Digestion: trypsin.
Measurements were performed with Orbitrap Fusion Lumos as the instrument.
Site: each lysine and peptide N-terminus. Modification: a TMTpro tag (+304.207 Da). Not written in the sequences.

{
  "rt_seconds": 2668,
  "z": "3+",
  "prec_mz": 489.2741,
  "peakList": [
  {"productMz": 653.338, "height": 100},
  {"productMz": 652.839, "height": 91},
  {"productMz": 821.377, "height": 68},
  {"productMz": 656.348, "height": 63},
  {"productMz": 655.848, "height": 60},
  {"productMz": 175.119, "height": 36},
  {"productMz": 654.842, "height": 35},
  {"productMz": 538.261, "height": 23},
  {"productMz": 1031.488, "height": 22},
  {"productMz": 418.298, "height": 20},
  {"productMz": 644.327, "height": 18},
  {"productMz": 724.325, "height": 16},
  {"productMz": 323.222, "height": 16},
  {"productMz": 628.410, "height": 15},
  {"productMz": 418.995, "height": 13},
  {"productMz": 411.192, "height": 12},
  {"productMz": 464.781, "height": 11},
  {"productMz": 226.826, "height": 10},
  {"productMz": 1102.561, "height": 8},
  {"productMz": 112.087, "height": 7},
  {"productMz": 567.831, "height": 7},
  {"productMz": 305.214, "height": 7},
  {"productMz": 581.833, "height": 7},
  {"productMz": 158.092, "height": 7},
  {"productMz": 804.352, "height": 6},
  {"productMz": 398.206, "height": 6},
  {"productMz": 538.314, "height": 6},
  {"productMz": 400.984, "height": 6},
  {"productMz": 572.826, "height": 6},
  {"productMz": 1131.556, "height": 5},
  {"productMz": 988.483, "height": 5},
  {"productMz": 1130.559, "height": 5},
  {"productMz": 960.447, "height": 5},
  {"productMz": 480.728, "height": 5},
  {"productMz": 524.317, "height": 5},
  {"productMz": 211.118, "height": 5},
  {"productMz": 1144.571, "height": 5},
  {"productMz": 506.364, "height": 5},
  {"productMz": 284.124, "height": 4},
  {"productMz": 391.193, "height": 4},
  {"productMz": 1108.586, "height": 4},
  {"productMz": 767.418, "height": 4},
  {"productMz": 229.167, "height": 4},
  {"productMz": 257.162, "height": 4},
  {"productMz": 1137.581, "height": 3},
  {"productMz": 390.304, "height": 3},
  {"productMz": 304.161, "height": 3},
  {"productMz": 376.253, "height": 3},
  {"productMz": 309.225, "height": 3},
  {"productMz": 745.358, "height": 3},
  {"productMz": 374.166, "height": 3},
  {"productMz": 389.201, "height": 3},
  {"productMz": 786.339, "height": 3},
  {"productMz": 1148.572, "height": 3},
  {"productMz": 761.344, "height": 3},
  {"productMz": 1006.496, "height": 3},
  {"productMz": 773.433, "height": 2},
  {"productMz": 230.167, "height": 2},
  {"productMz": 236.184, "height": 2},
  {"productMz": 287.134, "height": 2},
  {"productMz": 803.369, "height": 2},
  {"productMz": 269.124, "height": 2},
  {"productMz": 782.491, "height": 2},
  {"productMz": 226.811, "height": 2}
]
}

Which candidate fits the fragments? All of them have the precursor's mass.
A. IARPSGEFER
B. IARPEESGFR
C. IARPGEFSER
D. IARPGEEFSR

C, that is, IARPGEFSER. Matched fragment ions of the b and y series: 8 for A, 7 for B, 12 for C and 8 for D.

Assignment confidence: 0.99
Ions assigned: 112.087 is imm. R-NH3, 158.092 is y1-NH3, 175.119 is y1, 284.124 is int(PGE), 287.134 is y2-NH3, 304.161 is y2, 305.214 is cleaved tag, 323.222 is b3(2+), 374.166 is y3-NH3, 390.304 is a1, 391.193 is y3, 411.192 is y7(2+), 418.298 is b1, 464.781 is b6(2+), 480.728 is y8-NH3(2+), 538.261 is y4, 538.314 is b7(2+), 572.826 is b8-H2O(2+), 581.833 is b8(2+), 628.410 is b3-NH3, 724.325 is y6, 782.491 is b5-NH3, 803.369 is y7-H2O, 804.352 is y7-NH3, 821.377 is y7, 960.447 is y8-NH3, 1031.488 is y9-NH3